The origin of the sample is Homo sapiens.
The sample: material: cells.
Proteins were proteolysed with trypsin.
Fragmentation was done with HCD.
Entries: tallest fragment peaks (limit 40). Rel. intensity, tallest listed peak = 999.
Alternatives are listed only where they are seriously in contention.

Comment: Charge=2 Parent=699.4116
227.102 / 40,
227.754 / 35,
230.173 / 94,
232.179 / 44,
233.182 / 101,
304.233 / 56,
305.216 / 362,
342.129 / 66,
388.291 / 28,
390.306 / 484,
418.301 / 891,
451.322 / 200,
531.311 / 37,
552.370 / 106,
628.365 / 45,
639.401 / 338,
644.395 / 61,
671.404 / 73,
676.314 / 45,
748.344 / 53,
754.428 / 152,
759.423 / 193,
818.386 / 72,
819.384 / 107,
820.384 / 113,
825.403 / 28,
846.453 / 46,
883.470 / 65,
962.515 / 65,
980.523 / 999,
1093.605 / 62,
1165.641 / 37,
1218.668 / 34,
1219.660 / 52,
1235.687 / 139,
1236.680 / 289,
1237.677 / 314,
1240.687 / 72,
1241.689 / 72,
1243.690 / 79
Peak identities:
451.322: y1
552.370: y2
639.401: y3
754.428: y4
883.470: y5
980.523: y6
418.301: b1
644.395: b3
759.423: b4
846.453: b5
962.515: y6-H2O
390.306: a1
227.102: internal-PE
342.129: internal-PED
305.216: tag ion
Shortlist:
1) [TMTpro]-LPEDSTK[TMTpro]: high
PTMs: a TMTpro tag on the N-terminus and a TMTpro tag on K7
Chemical formula: C49[13C]14H106N10[15N]4O20
Intensity explained: 66%
Species: Homo sapiens
Observed mass: 1396.809 Da
Stretches of unproven order: none